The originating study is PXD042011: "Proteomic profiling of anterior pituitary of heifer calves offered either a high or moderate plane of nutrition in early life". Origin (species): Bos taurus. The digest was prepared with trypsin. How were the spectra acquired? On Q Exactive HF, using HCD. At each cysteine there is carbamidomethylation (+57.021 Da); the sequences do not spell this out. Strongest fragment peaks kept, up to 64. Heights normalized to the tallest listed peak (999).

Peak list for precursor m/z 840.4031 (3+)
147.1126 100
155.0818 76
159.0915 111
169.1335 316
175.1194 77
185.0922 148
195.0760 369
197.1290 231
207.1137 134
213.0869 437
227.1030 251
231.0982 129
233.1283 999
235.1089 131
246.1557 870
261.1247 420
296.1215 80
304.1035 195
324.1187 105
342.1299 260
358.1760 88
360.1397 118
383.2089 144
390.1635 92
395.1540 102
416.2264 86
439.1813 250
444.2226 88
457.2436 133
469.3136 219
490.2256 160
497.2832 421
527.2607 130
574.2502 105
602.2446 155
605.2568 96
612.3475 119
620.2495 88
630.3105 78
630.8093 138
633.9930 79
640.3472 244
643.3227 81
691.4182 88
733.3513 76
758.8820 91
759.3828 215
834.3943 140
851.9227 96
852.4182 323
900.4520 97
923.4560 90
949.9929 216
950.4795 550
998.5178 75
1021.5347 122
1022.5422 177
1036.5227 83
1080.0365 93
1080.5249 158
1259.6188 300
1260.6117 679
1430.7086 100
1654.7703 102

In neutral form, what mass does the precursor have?
That works out to 2518.187 Da: (m/z − 1.00728) × 3.

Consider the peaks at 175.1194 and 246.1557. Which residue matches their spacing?
A difference of 71.0363 is observed; it matches alanine (A), residue mass 71.0371.

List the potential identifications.
ETEPYPVWSGLPSLQ(deam)TKDEDAR (prob. 95%)

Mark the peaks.
159.0915 immonium W | 169.1335 internal-PV-CO | 175.1194 y1 | 185.0922 internal-PS | 197.1290 internal-PV | 213.0869 b2-H2O | 227.1030 internal-EP | 231.0982 b2 | 233.1283 internal-PY-CO | 246.1557 y2 | 261.1247 internal-PY | 342.1299 b3-H2O | 358.1760 y6-H2O 2+ | 360.1397 b3 | 383.2089 internal-PVW | 439.1813 b4-H2O | 444.2226 internal-WSGL | 457.2436 internal-PYPV | 490.2256 y4 | 527.2607 internal-PVWSG | 602.2446 b5-H2O | 605.2568 y5 | 620.2495 b5 | 630.8093 y11 2+ | 640.3472 internal-PVWSGL | 643.3227 internal-PYPVW | 733.3513 y6 | 759.3828 y14 2+ | 834.3943 y7 | 852.4182 y15 2+ | 950.4795 y17 2+ | 1080.5249 y19 2+ | 1259.6188 b11 | 1260.6117 y11 | 1430.7086 y13